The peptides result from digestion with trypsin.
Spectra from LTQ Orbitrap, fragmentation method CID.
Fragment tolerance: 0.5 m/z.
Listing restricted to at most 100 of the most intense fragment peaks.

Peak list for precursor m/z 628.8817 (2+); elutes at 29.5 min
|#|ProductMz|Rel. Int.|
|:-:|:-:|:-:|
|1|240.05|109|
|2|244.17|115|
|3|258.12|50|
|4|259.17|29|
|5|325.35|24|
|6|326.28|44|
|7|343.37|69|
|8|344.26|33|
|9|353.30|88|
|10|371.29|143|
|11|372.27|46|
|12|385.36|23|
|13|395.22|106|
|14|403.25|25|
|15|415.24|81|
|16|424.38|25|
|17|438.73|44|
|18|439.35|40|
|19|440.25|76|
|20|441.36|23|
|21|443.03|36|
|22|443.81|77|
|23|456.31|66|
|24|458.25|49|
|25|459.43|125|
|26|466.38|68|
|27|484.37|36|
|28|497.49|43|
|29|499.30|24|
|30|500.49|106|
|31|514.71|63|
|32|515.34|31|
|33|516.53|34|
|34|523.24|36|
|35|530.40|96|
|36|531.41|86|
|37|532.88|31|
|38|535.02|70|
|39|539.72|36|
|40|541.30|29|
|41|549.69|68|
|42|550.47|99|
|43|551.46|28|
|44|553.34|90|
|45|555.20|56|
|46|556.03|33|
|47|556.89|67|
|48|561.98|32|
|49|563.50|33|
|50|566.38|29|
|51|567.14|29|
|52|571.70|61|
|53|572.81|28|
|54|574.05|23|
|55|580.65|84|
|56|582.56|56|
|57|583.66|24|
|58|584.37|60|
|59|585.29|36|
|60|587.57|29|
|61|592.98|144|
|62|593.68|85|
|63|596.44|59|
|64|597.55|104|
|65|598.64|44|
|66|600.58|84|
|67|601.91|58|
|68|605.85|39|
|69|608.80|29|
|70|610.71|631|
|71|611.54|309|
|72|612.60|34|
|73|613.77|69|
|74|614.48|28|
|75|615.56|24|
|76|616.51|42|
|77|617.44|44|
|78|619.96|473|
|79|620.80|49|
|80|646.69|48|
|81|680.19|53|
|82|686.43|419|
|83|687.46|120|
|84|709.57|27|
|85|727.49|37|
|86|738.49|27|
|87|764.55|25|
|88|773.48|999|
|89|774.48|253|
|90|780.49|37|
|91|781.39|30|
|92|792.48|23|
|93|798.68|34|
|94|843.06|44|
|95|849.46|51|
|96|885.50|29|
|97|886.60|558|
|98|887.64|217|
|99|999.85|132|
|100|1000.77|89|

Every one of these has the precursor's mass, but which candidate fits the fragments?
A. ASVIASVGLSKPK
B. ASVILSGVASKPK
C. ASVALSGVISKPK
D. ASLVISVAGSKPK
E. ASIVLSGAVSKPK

B fits best.

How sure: 0.99
Matched peaks: 244.17: y2+; 372.27: y3+; 459.43: y4+; 530.40: y5+; 686.43: y7+; 773.48: y8+; 886.60: y9+; 500.49: y10++; 593.68: y12++; 258.12: b3+; 371.29: b4+; 484.37: b5+; 727.49: b8+; 885.50: b10+; 240.05: b3-H2O+; 353.30: b4-H2O+; 466.38: b5-H2O+; 553.34: b6-H2O+; 709.57: b8-H2O+; 780.49: b9-H2O+; 343.37: a4+; 619.96: precursor-H2O++; 687.46: y7+ M+1; 774.48: y8+ M+1; 887.64: y9+ M+1